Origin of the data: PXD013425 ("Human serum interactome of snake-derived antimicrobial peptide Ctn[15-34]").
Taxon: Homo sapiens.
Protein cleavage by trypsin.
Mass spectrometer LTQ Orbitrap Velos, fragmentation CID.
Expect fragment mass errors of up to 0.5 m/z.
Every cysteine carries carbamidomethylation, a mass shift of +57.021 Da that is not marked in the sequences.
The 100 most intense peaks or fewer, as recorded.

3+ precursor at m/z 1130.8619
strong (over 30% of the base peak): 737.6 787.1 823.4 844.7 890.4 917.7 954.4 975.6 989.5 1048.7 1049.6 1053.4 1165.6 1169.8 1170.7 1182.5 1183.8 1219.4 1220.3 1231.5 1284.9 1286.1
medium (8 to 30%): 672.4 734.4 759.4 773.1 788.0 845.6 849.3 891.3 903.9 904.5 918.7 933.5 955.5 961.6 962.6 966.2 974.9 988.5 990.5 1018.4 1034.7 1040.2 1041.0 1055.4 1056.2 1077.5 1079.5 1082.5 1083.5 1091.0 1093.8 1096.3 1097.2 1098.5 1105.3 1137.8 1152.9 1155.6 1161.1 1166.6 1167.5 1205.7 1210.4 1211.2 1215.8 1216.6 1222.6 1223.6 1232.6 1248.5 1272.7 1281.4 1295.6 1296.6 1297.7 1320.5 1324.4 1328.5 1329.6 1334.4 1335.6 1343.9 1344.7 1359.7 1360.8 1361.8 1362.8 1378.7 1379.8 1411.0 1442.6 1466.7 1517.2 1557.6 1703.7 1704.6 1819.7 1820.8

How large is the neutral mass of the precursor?
3389.564 Da; that is (m/z − 1.00728) times 3.

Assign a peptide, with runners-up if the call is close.
GRFPLYNLGFGHNVDFNFLEVMSM[Oxidation]ENNGR [0.98]

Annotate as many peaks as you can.
* 823.4 = y7
* 954.4 = y8
* 1053.4 = y9
* 1182.5 = y10
* 1295.6 = y11
* 1442.6 = y12
* 1703.7 = y14
* 1215.8 = y21++
* 734.4 = b6
* 961.6 = b8
* 1165.6 = b10
* 1222.6 = b11
* 1359.7 = b12
* 737.6 = b13++
* 787.1 = b14++
* 844.7 = b15++
* 917.7 = b16++
* 974.9 = b17++
* 1048.7 = b18++
* 1105.3 = b19++
* 1169.8 = b20++
* 1219.4 = b21++
* 1284.9 = b22++
* 933.5 = a8
* 955.5 = y8 iso1
* 962.6 = b8 iso1
* 1166.6 = b10 iso1
* 1223.6 = b11 iso1
* 1296.6 = y11 iso1
* 1704.6 = y14 iso1

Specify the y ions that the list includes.
y7, y8, y9, y10, y11, y12, y14 and y21.

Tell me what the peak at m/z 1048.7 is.
m/z 1048.7, ion b18++, the first 18 residues (GRFPLYNLGFGHNVDFNF), charge 2+.